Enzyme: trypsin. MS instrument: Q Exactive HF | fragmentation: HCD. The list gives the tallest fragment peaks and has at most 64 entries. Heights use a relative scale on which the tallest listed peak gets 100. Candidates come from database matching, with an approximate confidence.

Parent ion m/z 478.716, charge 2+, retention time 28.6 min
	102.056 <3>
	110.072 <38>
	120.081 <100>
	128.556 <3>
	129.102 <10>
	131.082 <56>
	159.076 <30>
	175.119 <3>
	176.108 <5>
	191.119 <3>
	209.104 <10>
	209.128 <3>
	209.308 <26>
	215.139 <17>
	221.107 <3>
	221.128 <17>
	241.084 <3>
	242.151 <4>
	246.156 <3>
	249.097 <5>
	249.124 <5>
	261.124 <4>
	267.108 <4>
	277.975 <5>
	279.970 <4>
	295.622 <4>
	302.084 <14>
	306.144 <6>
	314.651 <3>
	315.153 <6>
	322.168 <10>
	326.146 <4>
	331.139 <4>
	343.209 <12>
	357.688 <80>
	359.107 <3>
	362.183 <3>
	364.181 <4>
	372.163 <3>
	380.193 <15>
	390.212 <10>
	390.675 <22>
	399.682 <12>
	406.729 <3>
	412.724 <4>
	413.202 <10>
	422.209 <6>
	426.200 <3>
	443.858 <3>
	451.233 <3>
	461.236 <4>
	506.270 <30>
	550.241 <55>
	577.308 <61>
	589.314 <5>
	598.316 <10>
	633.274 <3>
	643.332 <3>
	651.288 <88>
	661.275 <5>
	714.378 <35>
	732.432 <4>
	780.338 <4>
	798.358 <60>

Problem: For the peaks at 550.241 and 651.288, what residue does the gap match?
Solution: Observed difference: 101.047. Matching residue: threonine (T). Residue mass: 101.048.

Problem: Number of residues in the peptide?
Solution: 8 residues in total.

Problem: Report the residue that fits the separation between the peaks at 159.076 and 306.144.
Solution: Gap: 147.068 | Match: phenylalanine (F) | Residue mass: 147.068

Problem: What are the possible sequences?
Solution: SAFTC[+57.0215]NTR 0.99

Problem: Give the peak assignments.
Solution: 120.08 -> imm F, 131.08 -> a2, 159.08 -> b2, 175.12 -> y1, 221.13 -> int. FT-CO, 249.12 -> int. FT, 267.11 -> y4-NH3²⁺, 306.14 -> b3, 326.15 -> y5²⁺, 390.21 -> y3, 390.68 -> y6-H2O²⁺, 399.68 -> y6²⁺, 426.20 -> y7-H2O²⁺, 550.24 -> y4, 633.27 -> y5-H2O, 651.29 -> y5, 780.34 -> y6-H2O, 798.36 -> y6
Probable second peptide in the scan: LEHAYPRA/2 at m/z 478.75, with 246.16 -> y2, 343.21 -> y3, 380.19 -> b3, 451.23 -> b4, 506.27 -> y4, 577.31 -> y5